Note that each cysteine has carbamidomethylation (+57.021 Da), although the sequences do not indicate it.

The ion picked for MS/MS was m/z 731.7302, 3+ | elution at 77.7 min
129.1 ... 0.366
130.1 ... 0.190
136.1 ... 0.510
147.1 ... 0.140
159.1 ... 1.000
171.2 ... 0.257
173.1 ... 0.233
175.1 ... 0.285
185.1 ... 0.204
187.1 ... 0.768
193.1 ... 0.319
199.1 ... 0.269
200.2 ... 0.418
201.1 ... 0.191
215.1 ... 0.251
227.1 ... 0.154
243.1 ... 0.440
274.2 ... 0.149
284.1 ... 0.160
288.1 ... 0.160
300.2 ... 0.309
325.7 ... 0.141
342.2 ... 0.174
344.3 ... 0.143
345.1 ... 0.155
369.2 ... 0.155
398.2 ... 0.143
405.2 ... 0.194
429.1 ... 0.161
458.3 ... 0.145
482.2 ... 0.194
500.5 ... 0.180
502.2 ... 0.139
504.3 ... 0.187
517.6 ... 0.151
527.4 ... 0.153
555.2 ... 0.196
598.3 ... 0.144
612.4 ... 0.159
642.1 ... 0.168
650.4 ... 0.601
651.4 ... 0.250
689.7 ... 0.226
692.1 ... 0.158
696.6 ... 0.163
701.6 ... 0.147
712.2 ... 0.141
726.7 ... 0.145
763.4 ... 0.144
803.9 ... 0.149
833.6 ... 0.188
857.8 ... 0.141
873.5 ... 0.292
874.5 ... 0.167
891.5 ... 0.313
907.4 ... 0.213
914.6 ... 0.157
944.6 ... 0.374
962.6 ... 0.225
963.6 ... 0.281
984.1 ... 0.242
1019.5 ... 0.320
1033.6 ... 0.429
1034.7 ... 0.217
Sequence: SVLEETSLSDVAAGALPAHVVK
Chance of being right: 0.99
Chemical formula: C96H161N25O33
Calculated mass: 2192.1689 Da
Bonds covered: 10 of 21
Organism: Mycolicibacterium smegmatis
Measured neutral mass: 2192.169 Da
Residues the ladder does not order: S1-V2, E4-V11, G14-A15, P17-A18
Identified fragments:
159.1,a2
187.1,b2
650.4,y6
1033.6,y11
944.6,y10-H2O
129.1,y1-H2O
891.5,y9
300.2,b3
651.4,y6 iso1
173.1,y3^2
962.6,y10
1034.7,y11 iso1
482.2,y4
517.6,y11^2
763.4,y7
325.7,y6^2
147.1,y1

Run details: The sample is from Mycolicibacterium smegmatis. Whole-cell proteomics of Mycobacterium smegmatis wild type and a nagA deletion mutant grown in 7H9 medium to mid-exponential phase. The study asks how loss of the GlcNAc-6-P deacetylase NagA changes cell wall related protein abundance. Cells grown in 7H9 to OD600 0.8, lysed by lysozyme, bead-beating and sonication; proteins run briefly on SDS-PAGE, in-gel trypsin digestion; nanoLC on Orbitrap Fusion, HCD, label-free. Conditions of this sample: material: whole cells; medium: Middlebrook 7H9; time: mid-exponential phase (OD600 0.8); genotype: nagA deletion mutant. Protein digestion was performed with trypsin. What were the spectra measured on? Orbitrap Fusion. Fragments were measured at unit resolution, so match them within 0.5 m/z.